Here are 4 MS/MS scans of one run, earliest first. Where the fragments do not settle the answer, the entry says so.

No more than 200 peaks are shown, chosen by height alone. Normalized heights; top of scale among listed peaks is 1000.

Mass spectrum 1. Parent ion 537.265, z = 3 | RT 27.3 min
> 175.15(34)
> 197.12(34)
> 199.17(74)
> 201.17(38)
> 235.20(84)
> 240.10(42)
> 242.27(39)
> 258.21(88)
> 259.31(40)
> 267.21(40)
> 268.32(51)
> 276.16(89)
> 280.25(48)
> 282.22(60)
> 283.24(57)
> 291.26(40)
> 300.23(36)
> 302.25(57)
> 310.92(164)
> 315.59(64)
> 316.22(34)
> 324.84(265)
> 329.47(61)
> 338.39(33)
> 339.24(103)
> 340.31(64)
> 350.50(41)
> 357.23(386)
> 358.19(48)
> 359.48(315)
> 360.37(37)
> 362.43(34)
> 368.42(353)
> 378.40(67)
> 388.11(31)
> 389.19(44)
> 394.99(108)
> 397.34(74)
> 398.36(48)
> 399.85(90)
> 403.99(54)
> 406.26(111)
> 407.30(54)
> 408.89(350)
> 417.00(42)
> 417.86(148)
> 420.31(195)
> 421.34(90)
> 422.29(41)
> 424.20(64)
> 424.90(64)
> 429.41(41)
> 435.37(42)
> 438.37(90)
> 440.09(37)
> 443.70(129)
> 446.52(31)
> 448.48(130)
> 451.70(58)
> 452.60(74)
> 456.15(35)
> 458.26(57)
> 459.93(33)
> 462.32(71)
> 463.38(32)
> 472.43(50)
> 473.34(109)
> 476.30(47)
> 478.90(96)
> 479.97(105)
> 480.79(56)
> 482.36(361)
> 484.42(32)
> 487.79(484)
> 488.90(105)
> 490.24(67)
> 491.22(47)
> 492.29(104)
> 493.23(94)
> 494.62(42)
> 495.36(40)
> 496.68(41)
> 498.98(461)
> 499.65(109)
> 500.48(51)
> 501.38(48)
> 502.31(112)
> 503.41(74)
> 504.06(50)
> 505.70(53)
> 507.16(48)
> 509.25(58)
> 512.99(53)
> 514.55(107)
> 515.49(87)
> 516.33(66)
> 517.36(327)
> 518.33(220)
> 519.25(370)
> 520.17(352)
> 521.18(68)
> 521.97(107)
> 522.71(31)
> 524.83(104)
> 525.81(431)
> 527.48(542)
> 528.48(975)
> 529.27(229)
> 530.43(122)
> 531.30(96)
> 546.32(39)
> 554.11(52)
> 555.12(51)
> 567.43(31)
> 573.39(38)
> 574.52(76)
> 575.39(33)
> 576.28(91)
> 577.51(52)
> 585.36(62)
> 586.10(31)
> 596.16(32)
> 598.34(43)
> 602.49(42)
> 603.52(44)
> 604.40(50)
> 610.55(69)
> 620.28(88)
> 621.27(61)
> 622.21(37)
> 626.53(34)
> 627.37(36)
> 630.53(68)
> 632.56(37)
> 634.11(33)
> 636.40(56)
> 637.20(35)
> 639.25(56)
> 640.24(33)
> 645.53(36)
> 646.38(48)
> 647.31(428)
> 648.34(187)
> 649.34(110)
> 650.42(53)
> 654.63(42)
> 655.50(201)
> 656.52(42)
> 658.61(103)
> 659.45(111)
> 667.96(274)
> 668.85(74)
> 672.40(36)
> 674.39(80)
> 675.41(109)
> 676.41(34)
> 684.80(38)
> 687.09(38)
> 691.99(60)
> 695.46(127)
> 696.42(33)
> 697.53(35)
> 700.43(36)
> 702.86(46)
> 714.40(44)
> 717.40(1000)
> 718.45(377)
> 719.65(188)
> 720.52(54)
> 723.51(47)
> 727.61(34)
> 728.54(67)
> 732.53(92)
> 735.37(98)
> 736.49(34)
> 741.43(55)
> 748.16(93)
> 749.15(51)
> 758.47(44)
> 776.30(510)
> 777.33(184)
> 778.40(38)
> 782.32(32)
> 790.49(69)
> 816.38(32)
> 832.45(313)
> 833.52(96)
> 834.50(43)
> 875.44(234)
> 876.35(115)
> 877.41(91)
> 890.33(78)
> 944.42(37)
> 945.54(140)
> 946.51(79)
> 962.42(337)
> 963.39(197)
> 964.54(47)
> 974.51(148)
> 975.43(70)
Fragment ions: 276.16: y2 +EK | 576.28: y5 +NGE | 647.31: y6 +A | 776.30: y7 +E | 875.44: y8 +V | 438.37: y8 2+ | 962.42: y9 +S | 655.50: y12 2+ +PHI | 748.16: y14 2+ +GK | 498.98: y14 3+ | 735.37: b7 | 368.42: b7 2+ | 417.86: b8 2+ +V | 667.96: b13 2+ | 732.53: b14 2+ +E | 408.89: b8-H2O 2+ | 736.49: b7 M+1 | 777.33: y7 M+1 | 876.35: y8 M+1
Call: N[+0.9840]GKPHISVEANGEEK (fair, 80%)
Observed mass: 1608.773 Da

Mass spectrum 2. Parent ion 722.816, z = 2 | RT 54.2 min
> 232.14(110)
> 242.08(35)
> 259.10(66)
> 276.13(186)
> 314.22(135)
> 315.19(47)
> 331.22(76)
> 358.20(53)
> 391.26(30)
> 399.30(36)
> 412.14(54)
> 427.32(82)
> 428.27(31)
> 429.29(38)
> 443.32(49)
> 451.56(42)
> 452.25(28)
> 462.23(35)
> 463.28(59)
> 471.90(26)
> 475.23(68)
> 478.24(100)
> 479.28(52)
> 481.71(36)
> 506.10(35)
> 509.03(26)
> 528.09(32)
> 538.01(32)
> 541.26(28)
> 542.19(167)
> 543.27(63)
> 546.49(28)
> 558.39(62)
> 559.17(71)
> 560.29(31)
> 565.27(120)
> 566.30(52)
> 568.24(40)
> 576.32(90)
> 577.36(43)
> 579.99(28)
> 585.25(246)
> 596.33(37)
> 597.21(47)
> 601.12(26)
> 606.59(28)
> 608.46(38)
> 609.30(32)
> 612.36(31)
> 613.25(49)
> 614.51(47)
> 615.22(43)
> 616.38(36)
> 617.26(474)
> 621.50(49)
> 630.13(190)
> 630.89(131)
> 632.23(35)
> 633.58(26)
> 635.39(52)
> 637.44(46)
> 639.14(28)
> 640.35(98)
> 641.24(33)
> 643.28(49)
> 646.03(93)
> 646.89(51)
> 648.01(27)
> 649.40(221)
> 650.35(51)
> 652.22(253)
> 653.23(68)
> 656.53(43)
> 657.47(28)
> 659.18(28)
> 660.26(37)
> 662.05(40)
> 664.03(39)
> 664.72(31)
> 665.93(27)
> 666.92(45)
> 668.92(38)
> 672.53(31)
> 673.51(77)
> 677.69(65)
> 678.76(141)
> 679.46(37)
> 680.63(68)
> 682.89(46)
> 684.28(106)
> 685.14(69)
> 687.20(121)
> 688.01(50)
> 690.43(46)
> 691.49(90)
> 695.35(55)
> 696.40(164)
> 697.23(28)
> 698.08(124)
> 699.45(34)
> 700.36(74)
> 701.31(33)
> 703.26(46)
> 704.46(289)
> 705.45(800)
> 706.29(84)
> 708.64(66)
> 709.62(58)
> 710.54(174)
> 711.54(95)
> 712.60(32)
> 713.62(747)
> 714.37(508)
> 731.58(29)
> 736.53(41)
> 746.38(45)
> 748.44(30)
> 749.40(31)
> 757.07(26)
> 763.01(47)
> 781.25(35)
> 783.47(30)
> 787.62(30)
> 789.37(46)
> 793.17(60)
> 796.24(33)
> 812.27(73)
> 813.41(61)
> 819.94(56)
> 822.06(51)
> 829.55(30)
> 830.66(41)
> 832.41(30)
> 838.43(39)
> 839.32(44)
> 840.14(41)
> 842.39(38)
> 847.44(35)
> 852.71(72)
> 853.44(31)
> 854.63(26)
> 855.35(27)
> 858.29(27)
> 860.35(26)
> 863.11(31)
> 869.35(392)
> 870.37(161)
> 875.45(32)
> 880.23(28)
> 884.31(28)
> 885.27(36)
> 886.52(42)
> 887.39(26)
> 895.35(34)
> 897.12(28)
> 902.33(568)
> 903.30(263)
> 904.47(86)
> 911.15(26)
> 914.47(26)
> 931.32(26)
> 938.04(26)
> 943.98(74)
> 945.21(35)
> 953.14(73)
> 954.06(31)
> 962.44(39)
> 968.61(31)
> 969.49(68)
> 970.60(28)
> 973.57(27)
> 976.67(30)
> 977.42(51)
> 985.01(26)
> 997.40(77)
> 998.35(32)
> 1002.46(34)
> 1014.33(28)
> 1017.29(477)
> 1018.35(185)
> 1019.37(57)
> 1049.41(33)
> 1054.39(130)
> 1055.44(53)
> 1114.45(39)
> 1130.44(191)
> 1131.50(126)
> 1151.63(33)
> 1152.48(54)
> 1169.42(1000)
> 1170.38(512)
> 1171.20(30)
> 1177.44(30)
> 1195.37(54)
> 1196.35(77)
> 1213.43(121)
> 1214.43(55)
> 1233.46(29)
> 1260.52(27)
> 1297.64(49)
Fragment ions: 232.14: y2 +GR | 331.22: y3 +V | 478.24: y4 +F | 565.27: y5 +S | 652.22: y6 +S | 812.27: y7 +C[+57.0215] | 869.35: y8 +G | 997.40: y9 +Q | 1054.39: y10 +G | 1169.42: y11 +N[+0.9840] | 585.25: y11 2+ | 649.40: y12 2+ +Q | 276.13: b2 +FQ | 576.32: b5 +N[+0.9840]GQ | 793.17: b7 +GC[+57.0215] | 880.23: b8 +S | 1114.45: b10 +SF | 1213.43: b11 +V | 314.22: y3-NH3 | 640.35: y12-H2O 2+ | 259.10: b2-NH3 | 559.17: b5-NH3 | 713.62: prec-H2O 2+ | 560.29: b5-NH3 M+1 | 566.30: y5 M+1 | 577.36: b5 M+1 | 653.23: y6 M+1 | 870.37: y8 M+1 | 998.35: y9 M+1 | 1055.44: y10 M+1 | 1170.38: y11 M+1 | 1214.43: b11 M+1
Call: FQN[+0.9840]GQGC[+57.0215]SSFVGR (firm, 98%)
Monoisotopic mass: 1443.6201 Da | Matched intensity: 32% | Bonds covered: 11 of 12 | Observed mass: 1443.617 Da

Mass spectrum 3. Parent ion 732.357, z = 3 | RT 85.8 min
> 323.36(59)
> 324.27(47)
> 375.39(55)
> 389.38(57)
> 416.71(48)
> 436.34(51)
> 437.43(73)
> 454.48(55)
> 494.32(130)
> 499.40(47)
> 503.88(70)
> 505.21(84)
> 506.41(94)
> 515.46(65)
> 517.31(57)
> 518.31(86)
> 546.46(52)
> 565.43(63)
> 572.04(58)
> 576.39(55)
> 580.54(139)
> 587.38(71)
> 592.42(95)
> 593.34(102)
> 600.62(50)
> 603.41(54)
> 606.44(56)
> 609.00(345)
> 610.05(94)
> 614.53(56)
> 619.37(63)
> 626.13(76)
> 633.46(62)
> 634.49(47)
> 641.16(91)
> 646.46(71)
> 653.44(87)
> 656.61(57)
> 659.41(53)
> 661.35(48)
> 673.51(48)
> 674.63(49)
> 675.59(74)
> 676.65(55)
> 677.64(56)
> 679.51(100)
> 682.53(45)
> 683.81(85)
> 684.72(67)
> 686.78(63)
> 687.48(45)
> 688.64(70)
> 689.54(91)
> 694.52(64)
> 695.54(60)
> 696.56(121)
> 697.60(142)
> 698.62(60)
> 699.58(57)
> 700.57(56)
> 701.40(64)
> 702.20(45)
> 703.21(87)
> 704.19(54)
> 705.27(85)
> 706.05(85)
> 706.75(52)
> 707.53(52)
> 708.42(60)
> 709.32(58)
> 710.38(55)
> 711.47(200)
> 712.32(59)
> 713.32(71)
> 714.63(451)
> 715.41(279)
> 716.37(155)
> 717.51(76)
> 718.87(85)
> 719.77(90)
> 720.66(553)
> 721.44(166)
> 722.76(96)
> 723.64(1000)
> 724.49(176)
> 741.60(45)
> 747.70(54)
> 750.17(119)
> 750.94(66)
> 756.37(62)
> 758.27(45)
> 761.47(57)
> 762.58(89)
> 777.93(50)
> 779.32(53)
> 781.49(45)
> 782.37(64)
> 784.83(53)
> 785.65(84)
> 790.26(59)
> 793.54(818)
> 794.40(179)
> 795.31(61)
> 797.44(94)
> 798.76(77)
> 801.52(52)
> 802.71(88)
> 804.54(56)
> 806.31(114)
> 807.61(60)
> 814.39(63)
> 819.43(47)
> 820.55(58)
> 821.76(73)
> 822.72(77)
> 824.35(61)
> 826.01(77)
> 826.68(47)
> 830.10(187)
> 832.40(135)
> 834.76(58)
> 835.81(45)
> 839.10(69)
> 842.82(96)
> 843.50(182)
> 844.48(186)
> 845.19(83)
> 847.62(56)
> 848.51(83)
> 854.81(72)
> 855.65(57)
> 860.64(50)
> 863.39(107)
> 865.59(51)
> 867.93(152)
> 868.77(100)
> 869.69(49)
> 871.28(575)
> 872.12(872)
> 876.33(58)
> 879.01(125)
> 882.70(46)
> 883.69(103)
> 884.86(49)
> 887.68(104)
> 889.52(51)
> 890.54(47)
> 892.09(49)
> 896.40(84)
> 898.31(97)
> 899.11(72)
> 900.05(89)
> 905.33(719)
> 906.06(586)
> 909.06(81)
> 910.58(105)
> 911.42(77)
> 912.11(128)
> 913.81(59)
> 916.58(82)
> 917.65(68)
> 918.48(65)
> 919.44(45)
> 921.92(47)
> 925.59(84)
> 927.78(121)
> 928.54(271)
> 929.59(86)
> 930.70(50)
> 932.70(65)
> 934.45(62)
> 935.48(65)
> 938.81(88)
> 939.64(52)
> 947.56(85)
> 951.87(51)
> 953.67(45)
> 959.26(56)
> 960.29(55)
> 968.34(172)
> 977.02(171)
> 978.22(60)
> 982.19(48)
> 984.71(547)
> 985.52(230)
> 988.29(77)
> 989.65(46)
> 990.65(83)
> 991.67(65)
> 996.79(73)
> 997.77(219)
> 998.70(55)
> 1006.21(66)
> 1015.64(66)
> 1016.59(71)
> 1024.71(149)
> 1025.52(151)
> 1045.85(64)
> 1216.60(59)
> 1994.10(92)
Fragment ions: 505.21: y4 | 606.44: y5 +T | 832.40: y7 +PE | 641.16: y10 2+ +NC[+57.0215]C[+71.0371] | 714.63: y11 2+ +F | 750.17: y12 2+ +A | 793.54: y13 2+ +S | 842.82: y14 2+ +V | 871.28: y15 2+ +G | 927.78: y16 2+ +L | 984.71: y17 2+ +I | 697.60: b7 | 592.42: b6-H2O | 593.34: b6-NH3 | 506.41: b10-H2O 2+ | 494.32: b5-NH3 or y12-H2O 3+ | 698.62: b7 M+1
Call: QVILGVSAFNC[+57.0215]C[+71.0371]PETDSKR (fair, 70%)
Observed mass: 2194.049 Da

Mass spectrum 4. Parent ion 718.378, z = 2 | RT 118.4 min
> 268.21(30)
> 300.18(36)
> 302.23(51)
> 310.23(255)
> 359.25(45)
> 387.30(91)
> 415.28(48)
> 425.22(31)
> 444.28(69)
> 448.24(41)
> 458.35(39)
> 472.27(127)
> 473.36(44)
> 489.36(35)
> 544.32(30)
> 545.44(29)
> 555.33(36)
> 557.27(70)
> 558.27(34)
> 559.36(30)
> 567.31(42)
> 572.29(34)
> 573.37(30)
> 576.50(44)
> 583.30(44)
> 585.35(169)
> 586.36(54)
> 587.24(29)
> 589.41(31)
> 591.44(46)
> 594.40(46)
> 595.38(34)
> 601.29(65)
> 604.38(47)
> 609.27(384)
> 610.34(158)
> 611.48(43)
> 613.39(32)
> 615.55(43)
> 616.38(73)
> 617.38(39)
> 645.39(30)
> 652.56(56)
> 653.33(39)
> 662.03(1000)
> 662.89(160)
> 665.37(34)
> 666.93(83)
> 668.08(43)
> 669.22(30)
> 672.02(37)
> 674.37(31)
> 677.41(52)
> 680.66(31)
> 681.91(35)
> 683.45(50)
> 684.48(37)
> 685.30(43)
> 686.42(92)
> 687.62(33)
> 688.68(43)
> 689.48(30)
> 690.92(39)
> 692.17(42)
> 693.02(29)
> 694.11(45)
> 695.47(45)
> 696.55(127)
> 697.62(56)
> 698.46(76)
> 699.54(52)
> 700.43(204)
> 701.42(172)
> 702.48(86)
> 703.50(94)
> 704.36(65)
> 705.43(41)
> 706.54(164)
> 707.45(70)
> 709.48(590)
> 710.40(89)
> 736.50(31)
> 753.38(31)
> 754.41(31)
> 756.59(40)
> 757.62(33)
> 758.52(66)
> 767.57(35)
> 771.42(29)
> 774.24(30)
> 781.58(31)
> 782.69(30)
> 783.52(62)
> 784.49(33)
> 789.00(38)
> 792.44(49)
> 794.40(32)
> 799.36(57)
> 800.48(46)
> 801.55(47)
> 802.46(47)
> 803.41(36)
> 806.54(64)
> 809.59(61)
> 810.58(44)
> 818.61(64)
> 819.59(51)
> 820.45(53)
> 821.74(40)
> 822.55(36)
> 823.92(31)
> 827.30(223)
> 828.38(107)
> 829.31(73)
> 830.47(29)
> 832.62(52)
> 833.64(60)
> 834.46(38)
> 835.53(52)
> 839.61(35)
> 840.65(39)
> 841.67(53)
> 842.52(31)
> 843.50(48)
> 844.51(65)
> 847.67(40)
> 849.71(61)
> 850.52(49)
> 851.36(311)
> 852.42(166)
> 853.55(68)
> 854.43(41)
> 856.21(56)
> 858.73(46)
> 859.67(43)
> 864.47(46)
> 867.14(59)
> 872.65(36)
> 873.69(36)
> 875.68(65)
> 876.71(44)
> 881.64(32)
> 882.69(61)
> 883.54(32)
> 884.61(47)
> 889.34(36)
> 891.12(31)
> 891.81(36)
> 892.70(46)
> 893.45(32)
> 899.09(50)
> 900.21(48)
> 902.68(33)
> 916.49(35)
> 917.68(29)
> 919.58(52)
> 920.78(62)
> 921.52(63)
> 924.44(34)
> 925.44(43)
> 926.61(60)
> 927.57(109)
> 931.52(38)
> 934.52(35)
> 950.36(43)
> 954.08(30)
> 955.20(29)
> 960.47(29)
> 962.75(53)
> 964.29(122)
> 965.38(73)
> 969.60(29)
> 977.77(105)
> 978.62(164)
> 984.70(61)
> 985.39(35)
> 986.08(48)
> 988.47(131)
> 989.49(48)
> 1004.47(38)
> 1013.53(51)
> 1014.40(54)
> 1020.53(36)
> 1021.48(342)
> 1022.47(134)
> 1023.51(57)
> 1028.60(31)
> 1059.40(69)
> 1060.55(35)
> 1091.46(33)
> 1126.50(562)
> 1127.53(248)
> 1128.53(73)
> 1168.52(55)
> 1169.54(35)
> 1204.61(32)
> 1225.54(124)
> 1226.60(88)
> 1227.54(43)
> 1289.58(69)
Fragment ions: none made
Call: not identified
Observed mass: 1434.741 Da

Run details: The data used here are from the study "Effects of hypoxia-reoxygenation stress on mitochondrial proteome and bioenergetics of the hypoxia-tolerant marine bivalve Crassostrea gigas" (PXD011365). The origin of the sample is Magallana gigas. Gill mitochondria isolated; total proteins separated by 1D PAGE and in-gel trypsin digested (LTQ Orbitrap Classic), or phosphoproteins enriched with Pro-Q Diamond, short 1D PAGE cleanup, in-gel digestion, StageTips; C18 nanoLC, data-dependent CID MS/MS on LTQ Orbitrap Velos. The enzyme used for digestion was trypsin. The experiment used CID for fragmentation. Fragment m/z values are accurate only to about 0.5.